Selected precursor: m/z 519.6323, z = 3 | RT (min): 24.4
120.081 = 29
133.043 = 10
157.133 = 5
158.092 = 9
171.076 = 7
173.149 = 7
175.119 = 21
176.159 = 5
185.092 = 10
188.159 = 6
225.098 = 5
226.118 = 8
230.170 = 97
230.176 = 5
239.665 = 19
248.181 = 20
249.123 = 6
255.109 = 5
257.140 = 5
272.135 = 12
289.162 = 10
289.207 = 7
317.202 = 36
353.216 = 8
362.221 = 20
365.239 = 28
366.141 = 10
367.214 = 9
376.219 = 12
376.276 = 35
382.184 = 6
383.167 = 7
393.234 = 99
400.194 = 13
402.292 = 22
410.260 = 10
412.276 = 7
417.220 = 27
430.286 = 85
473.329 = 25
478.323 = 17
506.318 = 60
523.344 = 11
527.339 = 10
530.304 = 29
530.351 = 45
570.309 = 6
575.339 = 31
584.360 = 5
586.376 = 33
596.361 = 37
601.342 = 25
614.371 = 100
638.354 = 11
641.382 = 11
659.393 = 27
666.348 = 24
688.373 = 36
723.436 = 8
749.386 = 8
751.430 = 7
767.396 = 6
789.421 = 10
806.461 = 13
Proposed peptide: (+229.16)-SLPSHFEGPK(+229.16) - high
Mods: a TMT 6/10/11-plex tag on the N-terminus and a TMT 6/10/11-plex tag on K10
Calculated mass: 1555.8764 Da
Precursor error: -0.9 ppm
Source protein: Serine/threonine-protein kinase LMTK2 (Lmtk2, D3ZBH5)
Organism: Rattus norvegicus
Residues the ladder does not order: none
Assigned peaks: Imm-F (120.08), tag ion (230.17), a_1 (289.21), b_1 (317.20), b_5-H2O++ (367.21), b_5++ (376.22), y_1 (376.28), a_2 (402.29), b_2-H2O (412.28), b_2 (430.29), y_2 (473.33), b_3 (527.34), y_3 (530.35), a_4 (586.38), b_4-H2O (596.36), b_4 (614.37), y_4-H2O (641.38), y_4 (659.39), a_5 (723.44), b_5 (751.43), y_5 (806.46)

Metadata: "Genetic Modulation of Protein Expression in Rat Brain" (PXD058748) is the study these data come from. Source organism: Rattus norvegicus. Sample details: material: whole brain. The sample was digested using trypsin. Tandem mass spectra were obtained on Orbitrap Fusion by means of HCD fragmentation.